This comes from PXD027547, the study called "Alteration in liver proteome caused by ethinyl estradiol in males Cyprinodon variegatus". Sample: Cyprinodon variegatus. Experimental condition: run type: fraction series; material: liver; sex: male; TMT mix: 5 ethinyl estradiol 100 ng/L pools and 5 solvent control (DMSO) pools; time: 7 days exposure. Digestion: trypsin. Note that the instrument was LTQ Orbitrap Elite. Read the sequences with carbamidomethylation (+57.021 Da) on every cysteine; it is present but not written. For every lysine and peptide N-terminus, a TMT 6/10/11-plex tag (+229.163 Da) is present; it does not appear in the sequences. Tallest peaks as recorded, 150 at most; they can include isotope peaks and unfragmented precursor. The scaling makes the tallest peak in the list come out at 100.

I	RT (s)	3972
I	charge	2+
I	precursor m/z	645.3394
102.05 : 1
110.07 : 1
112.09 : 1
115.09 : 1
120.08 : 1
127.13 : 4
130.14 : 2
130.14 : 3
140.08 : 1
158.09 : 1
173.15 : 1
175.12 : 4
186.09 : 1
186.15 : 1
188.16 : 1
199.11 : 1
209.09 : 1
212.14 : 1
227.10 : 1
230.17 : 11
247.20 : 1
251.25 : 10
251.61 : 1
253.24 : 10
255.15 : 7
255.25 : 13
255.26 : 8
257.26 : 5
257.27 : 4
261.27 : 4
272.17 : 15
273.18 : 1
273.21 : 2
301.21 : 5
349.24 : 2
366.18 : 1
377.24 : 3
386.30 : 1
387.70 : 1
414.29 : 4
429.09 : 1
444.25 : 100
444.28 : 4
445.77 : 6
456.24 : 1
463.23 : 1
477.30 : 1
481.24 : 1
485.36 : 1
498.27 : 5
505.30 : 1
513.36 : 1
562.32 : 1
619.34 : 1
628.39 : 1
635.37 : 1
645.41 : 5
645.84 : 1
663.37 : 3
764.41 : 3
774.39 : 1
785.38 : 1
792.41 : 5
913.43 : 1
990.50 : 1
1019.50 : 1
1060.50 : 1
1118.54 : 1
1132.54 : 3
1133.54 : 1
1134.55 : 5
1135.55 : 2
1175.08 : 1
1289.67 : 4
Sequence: FQGTEPEPR, probability 99%
Chemical formula: C54[13C]4H89N14[15N]O18 | Calculated monoisotopic mass: 1288.6615 Da | Mass error: +2.2 ppm | Precursor neutral mass: 1288.664 Da
Labelled peaks: y_1 at 175.12, y_2 at 272.17, y_4 at 498.27, y_7 at 785.38, y_8 at 913.43, b_1 at 377.24, b_2 at 505.30, b_3 at 562.32, b_4 at 663.37, b_5 at 792.41, y_1-NH3 at 158.09, y_2-NH3 at 255.15, y_4-NH3 at 481.24, b_5-H2O at 774.39, a_1 at 349.24, a_2 at 477.30, a_4 at 635.37, a_5 at 764.41, parent at 1289.67, imm E at 102.05, imm R-NH3 at 112.09, imm F at 120.08, whole tag at 230.17, reporter ion at 127.13, reporter ion at 130.14, reporter ion at 130.14, y_2 iso1 at 273.18